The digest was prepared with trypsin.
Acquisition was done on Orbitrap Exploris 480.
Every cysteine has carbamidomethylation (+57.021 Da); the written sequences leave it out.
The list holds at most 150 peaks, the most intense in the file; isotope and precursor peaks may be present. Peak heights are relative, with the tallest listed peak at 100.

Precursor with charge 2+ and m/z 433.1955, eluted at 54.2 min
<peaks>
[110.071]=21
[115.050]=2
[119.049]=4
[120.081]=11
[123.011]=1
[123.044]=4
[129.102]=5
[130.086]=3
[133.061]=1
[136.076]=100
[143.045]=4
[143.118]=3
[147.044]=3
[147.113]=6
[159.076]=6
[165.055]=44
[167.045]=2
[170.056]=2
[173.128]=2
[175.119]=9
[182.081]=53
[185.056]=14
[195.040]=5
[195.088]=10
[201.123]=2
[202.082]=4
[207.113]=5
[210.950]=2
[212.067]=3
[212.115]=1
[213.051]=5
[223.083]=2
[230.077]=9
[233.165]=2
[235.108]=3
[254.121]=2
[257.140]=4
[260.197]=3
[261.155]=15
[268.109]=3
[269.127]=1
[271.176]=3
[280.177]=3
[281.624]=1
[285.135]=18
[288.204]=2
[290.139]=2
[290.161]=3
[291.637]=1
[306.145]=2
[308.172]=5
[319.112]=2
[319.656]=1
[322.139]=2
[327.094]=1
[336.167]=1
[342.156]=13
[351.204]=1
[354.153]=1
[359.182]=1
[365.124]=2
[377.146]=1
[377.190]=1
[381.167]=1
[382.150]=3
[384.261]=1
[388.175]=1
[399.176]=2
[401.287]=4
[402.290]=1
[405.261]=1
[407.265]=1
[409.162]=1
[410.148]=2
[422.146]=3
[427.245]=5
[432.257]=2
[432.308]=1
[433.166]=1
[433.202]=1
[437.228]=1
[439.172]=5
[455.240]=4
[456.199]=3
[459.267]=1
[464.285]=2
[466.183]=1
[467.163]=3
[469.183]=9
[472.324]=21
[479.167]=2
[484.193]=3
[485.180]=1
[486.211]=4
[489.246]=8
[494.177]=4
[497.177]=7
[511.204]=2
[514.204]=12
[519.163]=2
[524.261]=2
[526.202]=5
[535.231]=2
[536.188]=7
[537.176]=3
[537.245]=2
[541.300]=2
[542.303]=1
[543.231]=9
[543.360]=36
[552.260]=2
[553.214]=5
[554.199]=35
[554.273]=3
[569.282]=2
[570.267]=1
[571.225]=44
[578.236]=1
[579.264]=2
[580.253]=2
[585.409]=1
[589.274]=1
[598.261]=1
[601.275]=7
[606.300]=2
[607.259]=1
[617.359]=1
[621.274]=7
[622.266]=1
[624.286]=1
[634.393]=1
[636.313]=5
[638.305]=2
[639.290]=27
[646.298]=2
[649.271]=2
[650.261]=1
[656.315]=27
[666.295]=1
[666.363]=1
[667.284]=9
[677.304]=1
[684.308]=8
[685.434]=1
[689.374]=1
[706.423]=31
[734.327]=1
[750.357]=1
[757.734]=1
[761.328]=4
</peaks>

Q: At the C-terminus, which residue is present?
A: The residue is tyrosine (Y).

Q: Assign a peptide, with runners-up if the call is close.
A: DNFHGLY
Posterior probability: 95%
Runners-up: -

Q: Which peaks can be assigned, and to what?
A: y1 (182.081) | y4 (489.246) | y5 (636.313) | y6 (750.357) | b2 (230.077) | b3 (377.146) | b4 (514.204) | b5 (571.225) | b6 (684.308) | b2-H2O (212.067) | b2-NH3 (213.051) | b4-NH3 (497.177) | b5-H2O (553.214) | b5-NH3 (554.199) | b6-H2O (666.295) | b6-NH3 (667.284) | a2 (202.082) | a4 (486.211) | a5 (543.231) | a6 (656.315) | int(HG) (195.088) | int(FH-CO) (257.140) | int(FH) (285.135) | int(HGL) (308.172) | int(FHG) (342.156) | int(NFH) (399.176) | int(FHGL) (455.240) | int(NFHG) (456.199) | imm. H (110.071) | imm. F (120.081) | imm. Y (136.076)

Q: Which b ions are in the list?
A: b2, b3, b4, b5 and b6.